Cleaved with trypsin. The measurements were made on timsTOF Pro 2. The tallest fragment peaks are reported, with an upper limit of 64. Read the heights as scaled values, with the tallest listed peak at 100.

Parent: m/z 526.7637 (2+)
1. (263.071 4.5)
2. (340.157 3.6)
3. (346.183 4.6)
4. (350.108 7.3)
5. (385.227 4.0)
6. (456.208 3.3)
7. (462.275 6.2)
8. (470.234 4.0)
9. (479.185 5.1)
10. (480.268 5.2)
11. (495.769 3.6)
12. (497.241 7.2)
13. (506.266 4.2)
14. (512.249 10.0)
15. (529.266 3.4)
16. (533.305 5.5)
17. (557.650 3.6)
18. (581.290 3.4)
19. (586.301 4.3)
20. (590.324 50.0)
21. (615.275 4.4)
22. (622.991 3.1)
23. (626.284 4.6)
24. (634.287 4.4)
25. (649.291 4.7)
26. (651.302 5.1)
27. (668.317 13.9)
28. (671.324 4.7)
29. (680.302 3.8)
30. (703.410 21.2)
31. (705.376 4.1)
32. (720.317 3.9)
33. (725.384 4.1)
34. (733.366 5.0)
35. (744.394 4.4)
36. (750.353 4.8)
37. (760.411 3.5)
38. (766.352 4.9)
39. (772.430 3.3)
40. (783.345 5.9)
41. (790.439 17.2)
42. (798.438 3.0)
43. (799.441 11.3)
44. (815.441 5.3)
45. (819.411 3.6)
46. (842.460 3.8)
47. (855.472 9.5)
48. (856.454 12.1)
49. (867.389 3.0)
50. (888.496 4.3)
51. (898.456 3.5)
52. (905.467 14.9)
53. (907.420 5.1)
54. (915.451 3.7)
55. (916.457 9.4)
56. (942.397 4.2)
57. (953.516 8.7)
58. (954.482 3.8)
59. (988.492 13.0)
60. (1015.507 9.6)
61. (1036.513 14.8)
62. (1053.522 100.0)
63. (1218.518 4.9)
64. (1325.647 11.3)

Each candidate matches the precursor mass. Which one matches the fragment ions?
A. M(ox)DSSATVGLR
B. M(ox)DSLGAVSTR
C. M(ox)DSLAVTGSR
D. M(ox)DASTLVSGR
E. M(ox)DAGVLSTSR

B - M(ox)DSLGAVSTR.

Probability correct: 90%
Explained peaks: 462.275 y4, 533.305 y5, 590.324 y6, 703.410 y7, 790.439 y8, 905.467 y9, 263.071 b2, 350.108 b3, 772.430 y8-H2O, 456.208 b5-CH4SO